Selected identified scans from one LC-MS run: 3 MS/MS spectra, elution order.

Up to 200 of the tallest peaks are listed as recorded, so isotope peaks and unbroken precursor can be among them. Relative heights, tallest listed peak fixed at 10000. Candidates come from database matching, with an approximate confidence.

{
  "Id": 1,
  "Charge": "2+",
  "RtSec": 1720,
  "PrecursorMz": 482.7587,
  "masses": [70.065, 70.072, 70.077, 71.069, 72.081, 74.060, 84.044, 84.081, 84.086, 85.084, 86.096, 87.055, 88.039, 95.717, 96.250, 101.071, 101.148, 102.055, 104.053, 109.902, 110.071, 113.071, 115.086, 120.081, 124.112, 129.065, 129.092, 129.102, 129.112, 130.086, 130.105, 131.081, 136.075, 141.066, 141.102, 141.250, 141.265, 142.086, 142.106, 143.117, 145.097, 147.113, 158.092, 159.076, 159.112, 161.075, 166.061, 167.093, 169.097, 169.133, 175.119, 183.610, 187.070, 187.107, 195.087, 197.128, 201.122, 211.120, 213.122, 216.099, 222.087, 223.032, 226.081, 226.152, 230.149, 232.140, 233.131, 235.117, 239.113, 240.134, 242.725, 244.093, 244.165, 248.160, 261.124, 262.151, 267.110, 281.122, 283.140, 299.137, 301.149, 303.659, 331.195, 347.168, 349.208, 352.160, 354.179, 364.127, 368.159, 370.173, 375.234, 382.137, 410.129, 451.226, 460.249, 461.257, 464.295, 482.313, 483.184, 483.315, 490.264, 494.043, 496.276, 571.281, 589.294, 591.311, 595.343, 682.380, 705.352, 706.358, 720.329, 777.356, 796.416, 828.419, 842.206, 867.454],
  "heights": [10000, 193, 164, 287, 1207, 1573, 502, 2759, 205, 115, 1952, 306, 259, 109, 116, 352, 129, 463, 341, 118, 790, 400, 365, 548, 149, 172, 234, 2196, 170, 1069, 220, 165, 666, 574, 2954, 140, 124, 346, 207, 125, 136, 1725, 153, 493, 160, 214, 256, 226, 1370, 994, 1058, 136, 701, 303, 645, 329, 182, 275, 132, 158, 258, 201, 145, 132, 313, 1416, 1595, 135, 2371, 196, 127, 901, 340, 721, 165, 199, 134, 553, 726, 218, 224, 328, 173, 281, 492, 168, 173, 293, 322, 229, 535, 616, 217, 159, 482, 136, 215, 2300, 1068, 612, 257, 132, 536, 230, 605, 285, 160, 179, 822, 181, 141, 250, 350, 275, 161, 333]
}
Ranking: {"PANSVFTTK": 0.90}
Modified residues: none
Error: +0.3 ppm
Bond coverage: 8 of 8
Stretches of unproven order: none
Assigned peaks:
immonium P 70.065
immonium P 13C 71.069
immonium V 72.081
immonium T 74.060
immonium K-NH3 84.081
immonium K-NH3 13C 85.084
immonium N 87.055
immonium F 120.081
y1-H2O 129.102
y1-NH3 130.086
y1-H2O 13C 130.105
a2 141.102
y1 147.113
b2 169.097
y2-H2O 230.149
y2 248.160
b3 283.140
int NSV 301.149
y3-H2O 331.195
y3 349.208
b4-H2O 352.160
b4 370.173
b5-H2O 451.226
y4 496.276
y5 595.343
y6 682.380
y7 796.416
y8 867.454
Another precursor seems to contribute: M(ox)INTDLSR (2+), giving y1 175.119, b2 261.124, y2 262.151, y3 375.234, y4 490.264, y5 591.311, y6 705.352

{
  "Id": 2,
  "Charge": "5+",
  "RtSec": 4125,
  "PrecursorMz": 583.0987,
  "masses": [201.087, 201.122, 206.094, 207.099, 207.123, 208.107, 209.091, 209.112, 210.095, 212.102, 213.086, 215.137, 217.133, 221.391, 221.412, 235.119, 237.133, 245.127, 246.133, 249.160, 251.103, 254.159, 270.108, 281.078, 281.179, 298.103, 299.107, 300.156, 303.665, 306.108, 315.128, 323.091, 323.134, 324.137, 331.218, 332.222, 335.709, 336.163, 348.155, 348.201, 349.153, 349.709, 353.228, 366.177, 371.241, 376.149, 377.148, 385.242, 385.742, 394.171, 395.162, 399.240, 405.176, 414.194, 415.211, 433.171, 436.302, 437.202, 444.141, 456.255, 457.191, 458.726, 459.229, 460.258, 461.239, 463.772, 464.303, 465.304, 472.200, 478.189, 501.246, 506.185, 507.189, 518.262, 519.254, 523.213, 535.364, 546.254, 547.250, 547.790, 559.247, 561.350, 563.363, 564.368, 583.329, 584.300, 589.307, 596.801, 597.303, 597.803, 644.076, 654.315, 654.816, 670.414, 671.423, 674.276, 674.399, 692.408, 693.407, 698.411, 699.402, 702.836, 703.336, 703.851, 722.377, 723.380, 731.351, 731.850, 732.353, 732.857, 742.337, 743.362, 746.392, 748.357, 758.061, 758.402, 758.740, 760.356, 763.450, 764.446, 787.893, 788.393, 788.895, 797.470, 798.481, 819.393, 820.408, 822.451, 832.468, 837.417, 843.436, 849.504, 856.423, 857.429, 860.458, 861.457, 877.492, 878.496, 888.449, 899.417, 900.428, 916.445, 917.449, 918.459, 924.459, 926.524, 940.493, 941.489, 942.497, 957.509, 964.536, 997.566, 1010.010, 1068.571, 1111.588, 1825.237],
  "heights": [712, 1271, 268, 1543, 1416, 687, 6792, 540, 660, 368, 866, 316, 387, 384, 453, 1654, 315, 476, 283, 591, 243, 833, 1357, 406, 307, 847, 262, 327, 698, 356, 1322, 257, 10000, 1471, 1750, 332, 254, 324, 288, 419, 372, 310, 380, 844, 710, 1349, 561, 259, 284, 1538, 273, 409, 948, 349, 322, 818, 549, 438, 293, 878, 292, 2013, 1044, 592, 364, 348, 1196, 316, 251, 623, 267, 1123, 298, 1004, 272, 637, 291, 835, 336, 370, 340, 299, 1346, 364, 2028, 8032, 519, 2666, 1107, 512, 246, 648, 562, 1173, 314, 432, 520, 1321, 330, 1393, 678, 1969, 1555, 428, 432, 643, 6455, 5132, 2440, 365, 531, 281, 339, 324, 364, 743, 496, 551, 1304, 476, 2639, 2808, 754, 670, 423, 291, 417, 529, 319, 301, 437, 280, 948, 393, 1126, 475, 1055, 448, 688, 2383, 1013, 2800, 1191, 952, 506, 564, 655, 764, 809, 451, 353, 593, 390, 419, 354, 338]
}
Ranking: {"EPNAEVPRPIPHIGPDYIPTEEERR": 0.99}
Modified residues: none
Error: -1.8 ppm
Bond coverage: 13 of 24
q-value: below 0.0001
Stretches of unproven order: E1-V6, P7-R8, P9-P11, Y17-I18, T20-E21
Assigned peaks:
int AE 201.087
int PH-CO 207.123
b2-H2O 209.091
b2-H2O 13C 210.095
int PN 212.102
int PD 213.086
int PH 235.119
int PR 254.159
int GPD 270.108
int AEV 300.156
int NAE 315.128
b3-H2O 323.134
b3-H2O 13C 324.137
y2 331.218
y2 13C 332.222
int IPH 348.201
int VPR 353.228
int PDY 376.149
b4-H2O 394.171
b4-NH3 395.162
int GPDY 433.171
int PTEE 457.191
y7 2+ 458.726
y7 2+ 13C 459.229
y3 460.258
b5-H2O 523.213
int PRPIP 561.350
y4 589.307
y9 2+ 596.801
y9 2+ 13C 597.303
y9 2+ 13C2 597.803
y10 2+ 654.315
y10 2+ 13C 654.816
int PRPIPH 698.411
y11 2+ 702.836
y11 2+ 13C 703.336
y12 2+ 731.351
y12 2+ 13C 731.850
y12 2+ 13C2 732.353
y12 2+ 13C3 732.857
int PTEEER 742.337
y19 3+ 758.061
y19 3+ 13C 758.402
y19 3+ 13C2 758.740
y13 2+ 787.893
y13 2+ 13C 788.393
y13 2+ 13C2 788.895
y6 819.393
y14 2+ 856.423
b16 2+ 860.458
y7-NH3 899.417
y7-NH3 13C 900.428
y7 916.445
y7 13C 917.449
y7 13C2 918.459
y17 2+ 1010.010

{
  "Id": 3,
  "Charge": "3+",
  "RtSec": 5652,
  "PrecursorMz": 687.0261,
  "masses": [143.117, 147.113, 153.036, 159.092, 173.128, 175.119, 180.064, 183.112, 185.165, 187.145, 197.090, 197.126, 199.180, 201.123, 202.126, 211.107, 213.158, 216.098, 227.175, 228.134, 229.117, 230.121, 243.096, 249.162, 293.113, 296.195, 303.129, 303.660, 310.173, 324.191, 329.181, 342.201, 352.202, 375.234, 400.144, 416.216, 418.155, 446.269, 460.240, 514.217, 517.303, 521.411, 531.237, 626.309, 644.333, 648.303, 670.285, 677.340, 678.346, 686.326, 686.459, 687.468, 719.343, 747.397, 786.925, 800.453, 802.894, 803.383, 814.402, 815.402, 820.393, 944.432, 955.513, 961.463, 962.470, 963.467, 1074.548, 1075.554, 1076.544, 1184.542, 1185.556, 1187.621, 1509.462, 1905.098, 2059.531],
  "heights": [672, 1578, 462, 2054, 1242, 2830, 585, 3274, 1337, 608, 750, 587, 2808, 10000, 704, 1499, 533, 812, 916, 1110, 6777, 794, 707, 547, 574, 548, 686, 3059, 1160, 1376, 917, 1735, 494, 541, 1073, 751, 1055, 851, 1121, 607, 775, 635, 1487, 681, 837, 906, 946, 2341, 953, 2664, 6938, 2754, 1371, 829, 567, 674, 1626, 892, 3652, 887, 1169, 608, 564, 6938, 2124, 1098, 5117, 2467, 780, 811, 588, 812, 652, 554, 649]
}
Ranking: {"EVIIDSTNIIFHC(cam)AATVR": 0.99}
Modified residues: carbamidomethylation on C13
Error: -0.2 ppm
Bond coverage: 12 of 17
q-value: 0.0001
Stretches of unproven order: E1-V2, D5-N8, T16-V17
Assigned peaks:
y1 175.119
int VI-CO 185.165
int II-CO 199.180
a2 201.123
a2 13C 202.126
b2-H2O 211.107
int VI 213.158
int TN 216.098
int II 227.175
int NI 228.134
b2 229.117
b2 13C 230.121
int STN 303.129
b3-H2O 324.191
int TNI 329.181
b3 342.201
y3 375.234
int STNI 416.216
int DSTN 418.155
y4 446.269
y5 517.303
y6 677.340
y6 13C 678.346
y14 2+ 802.894
y7 814.402
y7 13C 815.402
y8-NH3 944.432
y8 961.463
y8 13C 962.470
y8 13C2 963.467
y9 1074.548
y9 13C 1075.554
y10 1187.621

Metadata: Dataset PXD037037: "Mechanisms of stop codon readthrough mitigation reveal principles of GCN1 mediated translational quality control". Organisms in this study: Caenorhabditis elegans and Homo sapiens. Digestion of the proteins employed trypsin. Mass spectrometer: Q Exactive HF. Fragmentation method: HCD.